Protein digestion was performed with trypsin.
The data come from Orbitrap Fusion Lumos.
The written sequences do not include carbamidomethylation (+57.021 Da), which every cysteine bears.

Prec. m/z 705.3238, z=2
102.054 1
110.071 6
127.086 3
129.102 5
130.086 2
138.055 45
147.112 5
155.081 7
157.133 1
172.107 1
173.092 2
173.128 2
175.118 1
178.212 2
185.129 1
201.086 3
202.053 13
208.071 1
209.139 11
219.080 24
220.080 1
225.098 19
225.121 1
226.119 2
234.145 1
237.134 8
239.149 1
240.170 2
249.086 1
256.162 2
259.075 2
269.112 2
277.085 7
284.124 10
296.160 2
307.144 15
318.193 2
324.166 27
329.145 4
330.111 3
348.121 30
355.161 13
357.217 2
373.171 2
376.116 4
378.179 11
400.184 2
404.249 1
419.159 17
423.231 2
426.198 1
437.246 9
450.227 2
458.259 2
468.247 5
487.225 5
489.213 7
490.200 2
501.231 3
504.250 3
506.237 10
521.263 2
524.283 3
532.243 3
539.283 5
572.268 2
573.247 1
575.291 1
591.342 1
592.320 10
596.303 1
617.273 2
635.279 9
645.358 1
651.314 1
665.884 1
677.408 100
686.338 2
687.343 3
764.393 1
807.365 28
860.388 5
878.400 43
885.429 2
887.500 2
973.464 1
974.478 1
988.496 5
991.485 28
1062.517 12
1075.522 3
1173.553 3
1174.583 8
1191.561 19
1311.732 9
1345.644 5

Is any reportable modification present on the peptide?
Yes. To report: oxidation on M2.

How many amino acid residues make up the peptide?
Number of residues: 13.

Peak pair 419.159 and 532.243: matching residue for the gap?
Difference 113.084, in line with leucine or isoleucine (L/I) (residue mass 113.084).

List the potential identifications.
AM[Oxidation]EALATAEQACK
Match confidence: near certain, 99%

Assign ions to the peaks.
102.05 (imm(E)), 129.10 (y(1)-H2O), 130.09 (y(1)-NH3), 147.11 (y(1)), 155.08 (b(2)-CH4SO), 219.08 (b(2)), 284.12 (b(3)-CH4SO), 307.14 (y(2)), 329.15 (int. AEQ), 330.11 (b(3)-H2O), 348.12 (b(3)), 355.16 (b(4)-CH4SO), 373.17 (int. ATAE), 378.18 (y(3)), 400.18 (int. AEQA), 419.16 (b(4)), 468.25 (b(5)-CH4SO), 489.21 (y(4)-NH3), 504.25 (a(5)), 506.24 (y(4)), 532.24 (b(5)), 539.28 (b(6)-CH4SO), 617.27 (y(5)-H2O), 635.28 (y(5)), 807.37 (y(7)), 860.39 (y(8)-H2O), 878.40 (y(8)), 991.49 (y(9)), 1062.52 (y(10)), 1173.55 (y(11)-H2O), 1191.56 (y(11))